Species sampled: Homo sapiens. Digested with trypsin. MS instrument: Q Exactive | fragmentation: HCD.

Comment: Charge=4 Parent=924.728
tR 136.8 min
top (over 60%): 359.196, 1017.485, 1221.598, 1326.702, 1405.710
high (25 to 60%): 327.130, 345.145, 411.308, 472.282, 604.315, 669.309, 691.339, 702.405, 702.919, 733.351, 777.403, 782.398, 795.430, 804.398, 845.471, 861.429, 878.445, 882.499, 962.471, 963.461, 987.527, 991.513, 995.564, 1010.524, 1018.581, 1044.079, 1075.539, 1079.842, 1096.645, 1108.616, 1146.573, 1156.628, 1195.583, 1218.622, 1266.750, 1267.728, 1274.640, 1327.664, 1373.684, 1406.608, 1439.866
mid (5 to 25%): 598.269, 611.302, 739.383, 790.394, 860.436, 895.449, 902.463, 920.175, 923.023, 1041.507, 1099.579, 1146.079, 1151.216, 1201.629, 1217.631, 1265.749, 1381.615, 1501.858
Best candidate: RTEGFSVTLDDLAPDTTYLVQVQALTQEGQGAGSK 90%
PTMs: none
Molecular formula: C159H255N43O58
Calculated mass: 3694.8326 Da
Explained intensity: 30%
Bond coverage: 13 of 34
Stretches of unproven order: R1-V7, L12-A13, P14-Q21, G29-K35
Marked peaks:
604.315 → y7
733.351 → y8
861.429 → y9
962.471 → y10
1075.539 → y11
1146.573 → y12
1274.640 → y13
1373.684 → y14
1146.079 → y22 2+
777.403 → b7
878.445 → b8
991.513 → b9
1221.598 → b11
611.302 → b11 2+
1405.710 → b13
860.436 → b8-H2O
691.339 → PDTTYL internal